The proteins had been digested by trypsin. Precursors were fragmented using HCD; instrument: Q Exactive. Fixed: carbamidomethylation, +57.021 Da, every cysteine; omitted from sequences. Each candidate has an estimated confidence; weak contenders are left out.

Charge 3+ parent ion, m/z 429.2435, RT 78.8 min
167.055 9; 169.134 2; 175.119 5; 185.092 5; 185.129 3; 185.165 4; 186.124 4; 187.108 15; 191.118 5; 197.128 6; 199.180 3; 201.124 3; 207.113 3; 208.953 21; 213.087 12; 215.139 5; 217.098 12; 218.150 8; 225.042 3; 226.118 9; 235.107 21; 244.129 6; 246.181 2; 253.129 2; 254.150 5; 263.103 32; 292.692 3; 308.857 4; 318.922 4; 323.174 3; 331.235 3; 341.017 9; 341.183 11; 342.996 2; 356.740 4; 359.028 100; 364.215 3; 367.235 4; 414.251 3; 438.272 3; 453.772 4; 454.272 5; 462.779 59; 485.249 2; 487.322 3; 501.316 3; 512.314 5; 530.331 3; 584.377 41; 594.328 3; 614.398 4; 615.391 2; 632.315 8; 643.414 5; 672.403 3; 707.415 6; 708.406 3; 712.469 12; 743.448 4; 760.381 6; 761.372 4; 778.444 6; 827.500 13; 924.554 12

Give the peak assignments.
- 169.134: int(VP-CO)
- 185.092: int(PD-CO)
- 185.129: int(LA)
- 197.128: int(VP)
- 201.124: y2-NH3
- 213.087: int(PD)
- 218.150: y2
- 235.107: a2
- 244.129: int(DK)
- 254.150: int(PGV)
- 263.103: b2
- 292.692: y6^2
- 308.857: y9^3
- 331.235: y3
- 341.183: int(PDK)
- 356.740: y7^2
- 367.235: int(PGVL)
- 414.251: y8^2
- 438.272: int(PGVLA)
- 453.772: y9-H2O^2
- 454.272: y9-H2O^2 M+1
- 462.779: y9^2
- 487.322: y5
- 512.314: y10^2
- 584.377: y6
- 594.328: int(PDKPGV)
- 712.469: y7
- 827.500: y8
- 924.554: y9

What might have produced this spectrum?
FDVPDKPGVLAK
Match confidence: near certain, 99%
Could also be: none